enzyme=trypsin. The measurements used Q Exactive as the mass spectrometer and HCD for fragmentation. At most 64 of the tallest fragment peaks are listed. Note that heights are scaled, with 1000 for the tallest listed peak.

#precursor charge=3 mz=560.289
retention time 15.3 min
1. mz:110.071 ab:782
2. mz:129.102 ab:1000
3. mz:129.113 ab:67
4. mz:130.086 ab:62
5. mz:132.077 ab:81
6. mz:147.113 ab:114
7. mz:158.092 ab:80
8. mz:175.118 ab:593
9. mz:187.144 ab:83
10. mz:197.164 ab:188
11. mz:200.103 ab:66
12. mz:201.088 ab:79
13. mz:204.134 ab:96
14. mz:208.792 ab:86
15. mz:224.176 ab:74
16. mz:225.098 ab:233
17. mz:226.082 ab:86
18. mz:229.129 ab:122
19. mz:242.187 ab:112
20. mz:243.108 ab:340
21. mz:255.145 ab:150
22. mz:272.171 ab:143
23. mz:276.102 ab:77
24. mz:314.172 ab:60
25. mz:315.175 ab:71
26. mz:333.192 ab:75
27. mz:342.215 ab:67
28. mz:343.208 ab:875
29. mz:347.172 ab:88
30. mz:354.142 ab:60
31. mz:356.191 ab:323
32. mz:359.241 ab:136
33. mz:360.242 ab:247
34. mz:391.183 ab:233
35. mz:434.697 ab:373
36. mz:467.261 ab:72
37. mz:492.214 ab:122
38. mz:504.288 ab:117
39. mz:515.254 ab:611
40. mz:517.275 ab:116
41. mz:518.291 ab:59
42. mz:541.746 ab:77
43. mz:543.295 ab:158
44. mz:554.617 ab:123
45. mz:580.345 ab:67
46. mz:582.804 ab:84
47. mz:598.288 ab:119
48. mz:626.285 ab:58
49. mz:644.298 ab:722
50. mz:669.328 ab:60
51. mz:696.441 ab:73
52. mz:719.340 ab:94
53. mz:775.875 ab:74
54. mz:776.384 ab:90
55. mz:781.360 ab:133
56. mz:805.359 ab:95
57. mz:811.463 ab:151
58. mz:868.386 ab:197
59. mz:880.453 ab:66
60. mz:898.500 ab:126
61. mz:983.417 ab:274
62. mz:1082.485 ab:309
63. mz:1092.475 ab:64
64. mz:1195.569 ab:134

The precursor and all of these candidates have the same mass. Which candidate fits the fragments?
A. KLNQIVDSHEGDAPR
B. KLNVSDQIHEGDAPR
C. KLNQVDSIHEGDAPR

A: KLNQIVDSHEGDAPR.

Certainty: 99%
Peak assignments: 175.118 -> y(1); 272.171 -> y(2); 343.208 -> y(3); 515.254 -> y(5); 644.298 -> y(6); 781.360 -> y(7); 391.183 -> y(7) 2+; 868.386 -> y(8); 434.697 -> y(8) 2+; 983.417 -> y(9); 492.214 -> y(9) 2+; 1082.485 -> y(10); 541.746 -> y(10) 2+; 1195.569 -> y(11); 598.288 -> y(11) 2+; 719.340 -> y(13) 2+; 775.875 -> y(14) 2+; 242.187 -> b(2); 696.441 -> b(6); 811.463 -> b(7); 898.500 -> b(8); 582.804 -> b(10) 2+; 158.092 -> y(1)-NH3; 255.145 -> y(2)-NH3; 626.285 -> y(6)-H2O; 224.176 -> b(2)-H2O; 467.261 -> b(4)-NH3; 580.345 -> b(5)-NH3; 554.617 -> parent-NH3 3+; 225.098 -> int(SH); 243.108 -> int(NQ); 354.142 -> int(SHE); 356.191 -> int(LNQ); 110.071 -> Imm-H; 129.113 -> Imm-R